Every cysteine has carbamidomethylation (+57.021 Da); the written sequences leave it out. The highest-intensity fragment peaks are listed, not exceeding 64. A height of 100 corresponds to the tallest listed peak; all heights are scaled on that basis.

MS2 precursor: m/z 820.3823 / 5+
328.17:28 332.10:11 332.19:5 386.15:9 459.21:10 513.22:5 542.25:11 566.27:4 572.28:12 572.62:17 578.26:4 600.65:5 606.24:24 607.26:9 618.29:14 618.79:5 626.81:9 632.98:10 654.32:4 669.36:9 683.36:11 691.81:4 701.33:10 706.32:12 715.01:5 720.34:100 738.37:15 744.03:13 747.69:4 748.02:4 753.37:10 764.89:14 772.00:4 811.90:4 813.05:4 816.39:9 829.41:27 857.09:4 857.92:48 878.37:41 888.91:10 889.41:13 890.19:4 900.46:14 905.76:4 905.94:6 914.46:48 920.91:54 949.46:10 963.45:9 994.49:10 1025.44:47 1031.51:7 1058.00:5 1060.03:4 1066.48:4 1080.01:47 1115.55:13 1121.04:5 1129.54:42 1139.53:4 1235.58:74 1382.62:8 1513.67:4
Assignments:
m/z 328.17: int(VPM)
m/z 332.10: int(CNG)
m/z 332.19: y(3)
m/z 459.21: int(PMVM)
m/z 513.22: y(9)++
m/z 572.28: b(16)+++
m/z 572.62: b(16)+++ isotope
m/z 578.26: y(5)
m/z 606.24: int(PMVMM[+15.9949])
m/z 618.29: y(11)++
m/z 626.81: b(12)++
m/z 683.36: b(13)++
m/z 691.81: y(12)++
m/z 701.33: b(19)+++
m/z 706.32: y(6)
m/z 720.34: b(20)+++
m/z 753.37: b(21)+++
m/z 764.89: b(14)++
m/z 829.41: b(15)++
m/z 857.92: b(16)++
m/z 878.37: y(8)
m/z 888.91: y(16)-CH4SO++
m/z 889.41: y(16)-CH4SO++ isotope
m/z 905.94: b(17)-NH3++
m/z 914.46: b(17)++
m/z 920.91: y(16)++
m/z 994.49: b(18)++
m/z 1025.44: y(9)
m/z 1080.01: b(20)++
m/z 1121.04: b(21)-NH3++
m/z 1129.54: b(21)++
m/z 1235.58: y(11)
m/z 1382.62: y(12)
m/z 1513.67: y(13)
Possible sequences:
- TRAFITHSGSHGIYEGICNGVPMVMM[+15.9949]PLFGDQMDNAK: 0.95
Modified residues: oxidation on M26
Error: +0.6 ppm

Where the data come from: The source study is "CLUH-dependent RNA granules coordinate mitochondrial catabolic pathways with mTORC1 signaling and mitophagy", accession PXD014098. Taxonomy: Mus musculus. Sample conditions: material: primary hepatocytes; genotype: liver-specific Cluh knockout. Enzyme used for proteolysis: trypsin. MS instrument: Q Exactive | fragmentation: HCD.